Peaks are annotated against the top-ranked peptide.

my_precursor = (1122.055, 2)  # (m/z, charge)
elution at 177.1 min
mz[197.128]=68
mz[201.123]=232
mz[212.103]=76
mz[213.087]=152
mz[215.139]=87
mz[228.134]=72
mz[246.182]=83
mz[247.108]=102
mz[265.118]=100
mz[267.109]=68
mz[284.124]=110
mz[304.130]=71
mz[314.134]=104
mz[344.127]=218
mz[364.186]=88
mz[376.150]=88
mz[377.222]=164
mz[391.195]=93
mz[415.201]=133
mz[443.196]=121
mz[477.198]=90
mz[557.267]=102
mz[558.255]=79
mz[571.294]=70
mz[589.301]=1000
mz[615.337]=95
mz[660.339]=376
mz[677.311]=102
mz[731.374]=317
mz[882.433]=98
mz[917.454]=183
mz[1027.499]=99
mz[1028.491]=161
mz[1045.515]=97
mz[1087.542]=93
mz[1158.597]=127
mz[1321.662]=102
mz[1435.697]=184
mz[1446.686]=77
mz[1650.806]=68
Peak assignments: 246.182 is y2, 377.222 is y3, 589.301 is y5, 660.339 is y6, 731.374 is y7, 917.454 is y8, 1045.515 is y9, 1158.597 is y10, 1321.662 is y11, 1435.697 is y12, 201.123 is b2, 364.186 is b3, 571.294 is y5-18, 1027.499 is y9-18, 1028.491 is y9-17, 677.311 is b6-18, 197.128 is internal TL-18, 213.087 is internal PD, 215.139 is internal TL, 228.134 is internal LN, 247.108 is internal YT-18, 265.118 is internal YT, 284.124 is internal APD, 344.127 is internal PDM, 391.195 is internal LNY, 443.196 is internal PDMV
Assignment: SIYTETLNYIQWAAPDMVK
Est. probability: 0.99
Modifications: none
Formula: C103H155N23O31S
Share of listed intensity explained: 78%
Backbone bonds with an ion: 12 of 18
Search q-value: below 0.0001
Residues the ladder does not order: S1-I2, T4-L7, P15-D16, V18-K19

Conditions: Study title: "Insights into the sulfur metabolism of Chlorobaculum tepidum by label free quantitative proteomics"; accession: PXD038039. Sample organism: Chlorobaculum tepidum TLS. Sample conditions: material: whole cell lysate; time: 20 hours post incubation. Cleavage enzyme: trypsin. Spectra were acquired by HCD fragmentation.